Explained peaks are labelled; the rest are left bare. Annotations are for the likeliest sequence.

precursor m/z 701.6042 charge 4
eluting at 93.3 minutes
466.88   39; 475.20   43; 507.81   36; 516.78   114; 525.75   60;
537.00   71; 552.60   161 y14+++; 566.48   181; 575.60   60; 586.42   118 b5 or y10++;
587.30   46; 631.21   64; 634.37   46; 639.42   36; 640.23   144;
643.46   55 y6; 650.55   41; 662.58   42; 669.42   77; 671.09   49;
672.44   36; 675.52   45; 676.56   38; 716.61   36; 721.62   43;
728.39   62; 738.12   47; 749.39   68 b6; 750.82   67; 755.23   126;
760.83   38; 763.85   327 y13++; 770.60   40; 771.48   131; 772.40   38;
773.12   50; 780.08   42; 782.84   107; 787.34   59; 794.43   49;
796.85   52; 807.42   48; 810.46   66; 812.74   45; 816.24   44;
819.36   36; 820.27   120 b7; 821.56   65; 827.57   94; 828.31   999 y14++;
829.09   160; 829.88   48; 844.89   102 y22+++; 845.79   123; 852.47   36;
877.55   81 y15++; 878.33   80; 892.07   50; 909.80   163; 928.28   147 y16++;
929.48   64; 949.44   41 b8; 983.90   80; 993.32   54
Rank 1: DRAQDYAETVEQPEVWSRLAKAQL (confident)
Modified residues: none; Formula: C122H191N35O41; Bond coverage: 8 of 23; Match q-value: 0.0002; Protein's organism: Schizosaccharomyces pombe; Measured neutral mass: 2802.388 Da

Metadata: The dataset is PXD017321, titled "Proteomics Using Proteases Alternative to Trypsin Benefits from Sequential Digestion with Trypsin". Sample organism: Schizosaccharomyces pombe OY26. Spectra were recorded on LTQ Orbitrap Elite using CID fragmentation. Expect fragment mass errors of up to 0.5 m/z.